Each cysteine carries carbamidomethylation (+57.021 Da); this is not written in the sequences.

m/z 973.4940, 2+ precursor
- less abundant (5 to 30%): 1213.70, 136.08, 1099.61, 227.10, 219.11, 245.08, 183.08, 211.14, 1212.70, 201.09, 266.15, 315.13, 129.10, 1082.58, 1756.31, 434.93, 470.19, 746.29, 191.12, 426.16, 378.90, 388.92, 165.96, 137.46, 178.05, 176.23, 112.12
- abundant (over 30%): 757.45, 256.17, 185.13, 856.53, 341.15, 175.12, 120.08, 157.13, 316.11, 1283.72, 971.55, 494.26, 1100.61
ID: AQ[+0.9840]DEAFALQDVPLSSVVR
Posterior probability: 95%
Modifications: deamidation on Q2
Molecular formula: C85H136N22O30
Theoretical neutral mass: 1944.9793 Da
Precursor mass error: -3.0 ppm
Share of listed intensity explained: 62%
Bond coverage: 9 of 17
Protein: Large ribosomal subunit protein uL11m (MRPL11, Q9Y3B7)
Organism: Homo sapiens
Matched peaks: imm F at 120.08, int AL-CO at 157.13, y1 at 175.12, b2-H2O at 183.08, int AL at 185.13, int AF-CO at 191.12, b2 at 201.09, int PL at 211.14, int AF at 219.11, int Q[+0.9840]D at 245.08, b3 at 316.11, y7 at 757.45, y8 at 856.53, y9 at 971.55, y10-NH3 at 1082.58, y10 at 1099.61, y11 at 1212.70, y11 isotope at 1213.70, y12 at 1283.72

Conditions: The analysed material came from Homo sapiens. Sample details: strain: HUVEC (primary human umbilical vein endothelial cells); material: endothelial cells; extract: cytoplasmic protein fraction; treatment: untreated control; method: Q Exactive, data-dependent acquisition, label-free. Digestion protease: trypsin. The technique used to fragment the peptides was HCD.